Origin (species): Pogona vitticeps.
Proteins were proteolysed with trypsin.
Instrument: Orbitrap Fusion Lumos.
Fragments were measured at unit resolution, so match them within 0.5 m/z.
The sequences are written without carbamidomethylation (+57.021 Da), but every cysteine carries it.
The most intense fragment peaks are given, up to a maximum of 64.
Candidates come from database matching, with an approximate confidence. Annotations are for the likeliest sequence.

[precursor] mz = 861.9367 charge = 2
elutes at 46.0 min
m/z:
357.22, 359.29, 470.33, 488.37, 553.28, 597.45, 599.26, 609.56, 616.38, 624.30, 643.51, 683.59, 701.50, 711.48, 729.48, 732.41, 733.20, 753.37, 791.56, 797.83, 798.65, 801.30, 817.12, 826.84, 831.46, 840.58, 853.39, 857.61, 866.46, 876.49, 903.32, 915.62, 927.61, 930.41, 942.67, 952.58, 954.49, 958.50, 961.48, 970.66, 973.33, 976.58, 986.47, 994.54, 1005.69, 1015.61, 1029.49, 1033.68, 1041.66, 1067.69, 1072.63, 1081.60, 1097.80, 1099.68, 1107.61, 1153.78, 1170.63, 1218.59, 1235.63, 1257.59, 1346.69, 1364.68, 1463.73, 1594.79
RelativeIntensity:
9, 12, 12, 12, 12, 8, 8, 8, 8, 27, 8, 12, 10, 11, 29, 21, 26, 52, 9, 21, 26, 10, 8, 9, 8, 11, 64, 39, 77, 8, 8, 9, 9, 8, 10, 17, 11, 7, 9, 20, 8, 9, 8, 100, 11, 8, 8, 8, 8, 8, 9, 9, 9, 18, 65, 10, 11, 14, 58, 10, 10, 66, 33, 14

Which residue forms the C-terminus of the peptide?
Arginine, written R.

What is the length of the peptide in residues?
Length: 14 residues.

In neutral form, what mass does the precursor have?
With 1.00728 as the proton mass, (m/z − 1.00728) × 2 = 1721.859 Da.

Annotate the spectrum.
553.28 is y(4) | 624.30 is y(5) | 753.37 is y(6) | 866.46 is y(7) | 994.54 is y(8) | 1107.61 is y(9) | 1235.63 is y(10) | 1364.68 is y(11) | 1463.73 is y(12) | 732.41 is y(12) 2+ | 1594.79 is y(13) | 359.29 is b(3) | 488.37 is b(4) | 616.38 is b(5) | 729.48 is b(6) | 857.61 is b(7) | 970.66 is b(8) | 1099.68 is b(9) | 1170.63 is b(10) | 976.58 is y(8)-H2O | 609.56 is y(10)-H2O 2+ | 1346.69 is y(11)-H2O | 470.33 is b(4)-H2O | 599.26 is b(5)-NH3 | 711.48 is b(6)-H2O | 840.58 is b(7)-NH3 | 952.58 is b(8)-H2O | 1081.60 is b(9)-H2O | 1153.78 is b(10)-NH3 | 701.50 is a(6) | 942.67 is a(8) | 853.39 is precursor-H2O 2+

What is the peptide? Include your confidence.
- KMVEQLKIEASMCR	0.99

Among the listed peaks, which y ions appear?
y4, y5, y6, y7, y8, y9, y10, y11, y12 and y13.

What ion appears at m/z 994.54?
It is y(8) at m/z 994.54: the last 8 residues (KIEASMCR), charge 1+.

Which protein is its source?
Guanine nucleotide-binding protein subunit gamma (GNG3, A0A6J0TZN0), residues 18 to 31.